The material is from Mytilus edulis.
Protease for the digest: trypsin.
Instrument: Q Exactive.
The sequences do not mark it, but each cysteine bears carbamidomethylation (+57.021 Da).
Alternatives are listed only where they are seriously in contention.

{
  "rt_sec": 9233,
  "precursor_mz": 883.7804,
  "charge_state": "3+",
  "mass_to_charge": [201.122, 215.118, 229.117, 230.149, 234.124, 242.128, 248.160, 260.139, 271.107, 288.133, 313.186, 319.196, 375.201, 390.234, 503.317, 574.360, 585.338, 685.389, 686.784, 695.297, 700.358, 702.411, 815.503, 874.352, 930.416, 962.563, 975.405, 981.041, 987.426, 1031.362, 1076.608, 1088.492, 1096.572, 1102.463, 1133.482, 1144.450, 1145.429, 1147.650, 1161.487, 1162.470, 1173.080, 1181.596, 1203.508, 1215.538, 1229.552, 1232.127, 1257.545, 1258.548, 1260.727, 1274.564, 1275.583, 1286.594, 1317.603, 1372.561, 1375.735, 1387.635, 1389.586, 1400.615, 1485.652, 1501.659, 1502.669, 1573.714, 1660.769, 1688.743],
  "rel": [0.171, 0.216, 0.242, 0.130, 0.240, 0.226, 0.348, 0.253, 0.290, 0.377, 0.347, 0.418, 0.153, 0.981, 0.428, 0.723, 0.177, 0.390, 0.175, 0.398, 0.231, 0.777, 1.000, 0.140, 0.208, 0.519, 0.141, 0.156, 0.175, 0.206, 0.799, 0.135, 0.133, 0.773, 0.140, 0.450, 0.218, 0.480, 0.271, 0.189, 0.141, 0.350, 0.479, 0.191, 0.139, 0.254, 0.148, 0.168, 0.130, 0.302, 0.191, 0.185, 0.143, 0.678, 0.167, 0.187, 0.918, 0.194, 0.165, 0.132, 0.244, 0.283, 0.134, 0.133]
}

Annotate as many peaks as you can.
815.503 is y8 | 390.234 is y4 | 1389.586 is b12 | 1076.608 is y10 | 702.411 is y7 | 574.360 is y6 | 1372.561 is b12-NH3 | 962.563 is y9 | 1147.650 is y11 | 1144.450 is b10-NH3 | 503.317 is y5 | 319.196 is y3 | 695.297 is b12^2 | 685.389 is y7-NH3 | 288.133 is b2 | 1181.596 is y22^2 | 248.160 is y2 | 313.186 is internal LQA | 1274.564 is b11 | 1573.714 is b14 | 1161.487 is b10 | 1232.127 is y23^2 | 260.139 is a2 | 1502.669 is b13 | 229.117 is internal ID | 1031.362 is b9-NH3 | 686.784 is b12-NH3^2 | 201.122 is internal SL | 1258.548 is b11-NH3 iso1 | 1485.652 is b13-NH3 | 375.201 is internal NFL | 1257.545 is b11-NH3 | 1173.080 is y22-NH3^2 | 1133.482 is a10 | 1260.727 is y12 | 230.149 is y2-H2O

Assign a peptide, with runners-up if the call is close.
#1 WTGDDDDRSLIDLANFLQAIAATK - 0.99

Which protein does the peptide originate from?
Mitochondrial import inner membrane translocase subunit TIM50 (MEDL_65062, A0A8S3V7C5), residues 311 to 334.

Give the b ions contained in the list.
b2, b10, b11, b12, b13 and b14.

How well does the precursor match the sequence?
Calculated m/z: 883.7767; error: +4.2 ppm.

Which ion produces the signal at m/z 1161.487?
The annotation at m/z 1161.487 is b10, which stands for the first 10 residues (WTGDDDDRSL), charge 1+.